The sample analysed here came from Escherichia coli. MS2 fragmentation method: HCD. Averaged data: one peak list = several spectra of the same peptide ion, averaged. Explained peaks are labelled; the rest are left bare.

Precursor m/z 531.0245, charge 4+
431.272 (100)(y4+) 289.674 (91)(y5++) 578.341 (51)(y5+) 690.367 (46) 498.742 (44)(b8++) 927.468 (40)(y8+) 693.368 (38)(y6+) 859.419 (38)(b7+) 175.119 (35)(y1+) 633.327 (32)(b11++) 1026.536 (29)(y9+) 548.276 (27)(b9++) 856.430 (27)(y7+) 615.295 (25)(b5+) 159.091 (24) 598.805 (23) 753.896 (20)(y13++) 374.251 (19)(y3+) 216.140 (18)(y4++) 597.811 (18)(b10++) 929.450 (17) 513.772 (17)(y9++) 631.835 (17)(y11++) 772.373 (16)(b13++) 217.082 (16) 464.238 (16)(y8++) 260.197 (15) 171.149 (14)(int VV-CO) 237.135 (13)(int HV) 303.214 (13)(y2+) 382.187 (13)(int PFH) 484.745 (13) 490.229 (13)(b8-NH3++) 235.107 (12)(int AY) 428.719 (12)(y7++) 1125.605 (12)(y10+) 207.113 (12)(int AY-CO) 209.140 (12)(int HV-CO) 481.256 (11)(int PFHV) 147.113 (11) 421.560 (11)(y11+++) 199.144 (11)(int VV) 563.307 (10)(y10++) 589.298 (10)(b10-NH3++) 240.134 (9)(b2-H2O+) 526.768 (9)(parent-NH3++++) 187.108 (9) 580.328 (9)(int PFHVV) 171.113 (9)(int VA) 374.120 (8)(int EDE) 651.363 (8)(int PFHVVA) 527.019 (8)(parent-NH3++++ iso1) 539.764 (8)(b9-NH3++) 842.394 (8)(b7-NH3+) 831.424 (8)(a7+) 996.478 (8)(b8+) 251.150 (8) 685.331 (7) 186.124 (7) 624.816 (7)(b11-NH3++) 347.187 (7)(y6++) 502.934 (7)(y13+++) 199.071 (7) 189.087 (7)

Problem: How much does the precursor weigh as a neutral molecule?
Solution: Neutral mass: 2120.069 Da; formula: (m/z − 1.00728) × 4.

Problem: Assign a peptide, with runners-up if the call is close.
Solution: KEDELPFHVVAYDFGAKR
Certainty: secure, 99%

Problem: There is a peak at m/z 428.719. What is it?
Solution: It is y7++ at m/z 428.719: the last 7 residues (YDFGAKR), charge 2+.

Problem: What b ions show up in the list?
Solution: b5, b7, b8, b9, b10, b11 and b13.

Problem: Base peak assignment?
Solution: The ion at m/z 431.272 is y4+, corresponding to the last 4 residues (GAKR), charge 1+.